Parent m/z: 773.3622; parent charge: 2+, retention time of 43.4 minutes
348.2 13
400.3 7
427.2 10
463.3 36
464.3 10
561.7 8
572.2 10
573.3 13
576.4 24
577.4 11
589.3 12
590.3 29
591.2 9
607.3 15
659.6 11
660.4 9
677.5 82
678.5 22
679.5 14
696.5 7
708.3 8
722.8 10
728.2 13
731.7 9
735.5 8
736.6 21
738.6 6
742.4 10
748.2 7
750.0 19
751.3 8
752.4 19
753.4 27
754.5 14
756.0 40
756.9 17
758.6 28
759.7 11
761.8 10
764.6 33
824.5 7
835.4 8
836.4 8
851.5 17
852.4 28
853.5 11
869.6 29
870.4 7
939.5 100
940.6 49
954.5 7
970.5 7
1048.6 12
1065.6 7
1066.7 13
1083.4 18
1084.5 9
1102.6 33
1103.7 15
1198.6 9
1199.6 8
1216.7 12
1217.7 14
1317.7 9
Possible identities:
1. GGNTNYYVTLDSNK	confident
PTMs: none; Elemental formula: C66H100N18O25; Calculated mass: 1544.7107 Da; Mass error: -0.6 ppm; Backbone bonds with an ion: 8 of 13; Neutral mass: 1544.710 Da; Order not fixed by the main ion series: G1-N3, Y7-V8, S12-K14
Peaks accounted for:
- y3, 348.2
- y4, 463.3
- y5, 576.4
- y6, 677.5
- y8, 939.5
- y9, 1102.6
- y10, 1216.7
- y11, 1317.7
- y11 2+, 659.6
- b6, 607.3
- b8, 869.6
- b9, 970.5
- b11, 1198.6
- b5-NH3, 427.2
- b6-H2O, 589.3
- b6-NH3, 590.3
- b7-H2O, 752.4
- b7-NH3, 753.4
- b8-NH3, 852.4
- b10-H2O, 1065.6
- precursor-H2O 2+, 764.6
- y4 isotope, 464.3
- y5 isotope, 577.4
- b6-NH3 isotope, 591.2
- y6 isotope, 678.5
- b7-NH3 isotope, 754.5
- b8-NH3 isotope, 853.5
- b8 isotope, 870.4
- y8 isotope, 940.6
- y9 isotope, 1103.7

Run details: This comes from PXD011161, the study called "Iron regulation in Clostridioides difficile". Sample: Clostridioides difficile 050-P50-2011. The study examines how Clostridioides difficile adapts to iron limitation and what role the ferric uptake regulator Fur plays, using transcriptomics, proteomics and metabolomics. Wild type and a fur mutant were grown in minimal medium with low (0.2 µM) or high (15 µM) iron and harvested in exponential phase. Sample conditions: material: cells (cytoplasmic proteome); genotype: wild type; treatment: high iron; dose: 15 µM iron; time: exponential growth phase; medium: Clostridium difficile minimal medium (CDMM). The proteins underwent trypsin digestion. Fragment spectra were generated by CID and measured on LTQ Orbitrap Elite. Fragment masses are of low resolution, good to about 0.5 m/z.